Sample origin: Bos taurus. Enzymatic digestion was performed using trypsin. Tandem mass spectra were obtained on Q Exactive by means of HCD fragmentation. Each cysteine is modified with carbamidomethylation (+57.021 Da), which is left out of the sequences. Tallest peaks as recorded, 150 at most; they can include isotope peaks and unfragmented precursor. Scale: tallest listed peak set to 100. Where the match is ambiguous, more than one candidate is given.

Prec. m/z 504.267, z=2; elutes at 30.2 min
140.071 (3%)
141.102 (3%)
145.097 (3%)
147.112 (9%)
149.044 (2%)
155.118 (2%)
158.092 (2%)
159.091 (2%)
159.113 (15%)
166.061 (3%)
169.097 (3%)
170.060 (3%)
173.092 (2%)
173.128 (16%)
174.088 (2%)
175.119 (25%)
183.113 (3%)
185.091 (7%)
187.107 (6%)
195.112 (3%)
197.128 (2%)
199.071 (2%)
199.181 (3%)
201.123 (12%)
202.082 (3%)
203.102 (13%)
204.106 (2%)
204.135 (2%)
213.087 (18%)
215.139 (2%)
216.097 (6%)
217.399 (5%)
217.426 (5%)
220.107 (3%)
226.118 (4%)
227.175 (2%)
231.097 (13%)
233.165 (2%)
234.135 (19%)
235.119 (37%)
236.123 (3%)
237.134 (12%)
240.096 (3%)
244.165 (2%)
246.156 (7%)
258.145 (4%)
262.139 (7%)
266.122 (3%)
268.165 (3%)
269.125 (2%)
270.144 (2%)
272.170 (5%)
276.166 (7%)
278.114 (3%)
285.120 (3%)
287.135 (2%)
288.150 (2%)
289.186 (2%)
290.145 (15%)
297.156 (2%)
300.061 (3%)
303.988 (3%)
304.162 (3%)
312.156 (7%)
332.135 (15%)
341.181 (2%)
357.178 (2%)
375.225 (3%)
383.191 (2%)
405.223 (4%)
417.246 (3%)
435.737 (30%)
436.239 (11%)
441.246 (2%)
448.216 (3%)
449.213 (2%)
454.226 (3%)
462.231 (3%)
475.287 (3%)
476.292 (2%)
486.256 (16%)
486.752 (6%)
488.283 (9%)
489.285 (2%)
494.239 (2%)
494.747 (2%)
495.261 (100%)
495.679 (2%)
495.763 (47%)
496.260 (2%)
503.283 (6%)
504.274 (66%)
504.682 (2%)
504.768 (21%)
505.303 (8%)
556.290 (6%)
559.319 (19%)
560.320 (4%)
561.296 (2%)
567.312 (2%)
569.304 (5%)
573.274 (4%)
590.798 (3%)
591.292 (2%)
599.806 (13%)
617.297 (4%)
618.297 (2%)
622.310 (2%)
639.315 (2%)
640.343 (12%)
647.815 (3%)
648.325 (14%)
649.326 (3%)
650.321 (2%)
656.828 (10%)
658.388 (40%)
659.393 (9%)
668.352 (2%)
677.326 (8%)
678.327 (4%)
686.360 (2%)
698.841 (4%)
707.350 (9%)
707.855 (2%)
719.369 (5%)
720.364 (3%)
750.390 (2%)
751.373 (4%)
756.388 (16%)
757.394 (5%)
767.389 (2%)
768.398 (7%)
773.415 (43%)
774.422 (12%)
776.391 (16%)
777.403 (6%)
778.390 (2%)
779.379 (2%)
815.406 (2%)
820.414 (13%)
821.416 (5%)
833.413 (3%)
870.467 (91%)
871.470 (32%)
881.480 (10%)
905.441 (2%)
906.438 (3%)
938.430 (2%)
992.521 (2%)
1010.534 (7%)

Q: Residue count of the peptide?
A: The peptide has 9 residues.

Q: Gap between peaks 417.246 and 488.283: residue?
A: A gap of 71.037 fits alanine (A), residue mass 71.037.

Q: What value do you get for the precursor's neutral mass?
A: Neutral mass: 1006.519 Da; formula: (m/z − 1.00728) × 2.

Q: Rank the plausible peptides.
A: HPDVAALER
Est. probability: 99%

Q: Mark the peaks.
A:
175.12  y1 +R
304.16  y2 +E
417.25  y3 +L
488.28  y4 +A
559.32  y5 +A
658.39  y6 +V
773.42  y7 +D
870.47  y8 +P
435.74  y8^2+
235.12  b2 +HP
449.21  b4 +DV
591.29  b6 +AA
833.41  b8 +LE
158.09  y1-NH3
287.14  y2-NH3
756.39  y7-NH3
332.14  b3-H2O
573.27  b6-H2O
686.36  b7-H2O
815.41  b8-H2O
495.26  parent-H2O^2+
185.09  PD-CO internal
213.09  PD internal
312.16  PDV internal
357.18  DVAA internal
383.19  PDVA internal
454.23  PDVAA internal
567.31  PDVAAL internal
236.12  b2 isotope
436.24  y8^2+ isotope
489.29  y4 isotope
495.76  parent-H2O^2+ isotope
496.26  parent-H2O^2+ 2nd isotope
560.32  y5 isotope
659.39  y6 isotope
757.39  y7-NH3 isotope
774.42  y7 isotope
871.47  y8 isotope
Looks chimeric with: VTNSTELQHQLDK, charge 3, m/z 504.93; its peaks: y1 147.11, b2 201.12, y2 262.14, y3 375.23, y4 503.28, y5 640.34, y6 768.40, y7 881.48